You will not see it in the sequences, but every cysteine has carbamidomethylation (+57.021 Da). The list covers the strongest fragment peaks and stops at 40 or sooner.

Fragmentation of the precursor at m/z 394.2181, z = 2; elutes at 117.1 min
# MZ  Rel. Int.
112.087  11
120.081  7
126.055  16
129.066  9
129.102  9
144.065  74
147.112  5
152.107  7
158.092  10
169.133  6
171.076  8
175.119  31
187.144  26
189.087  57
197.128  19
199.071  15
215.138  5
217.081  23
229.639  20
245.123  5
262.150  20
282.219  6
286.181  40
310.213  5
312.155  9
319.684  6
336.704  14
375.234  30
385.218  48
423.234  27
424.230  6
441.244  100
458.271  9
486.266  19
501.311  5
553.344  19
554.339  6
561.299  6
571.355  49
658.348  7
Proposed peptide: no confident match
Measured neutral mass: 786.422 Da

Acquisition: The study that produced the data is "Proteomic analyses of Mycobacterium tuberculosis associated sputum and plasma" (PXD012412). The study covers Mycobacterium tuberculosis and Homo sapiens. Recorded for this sample: extract: FASP tryptic digest. Protein digestion was performed with trypsin. Mass spectrometer: Q Exactive. Fragmentation method: HCD.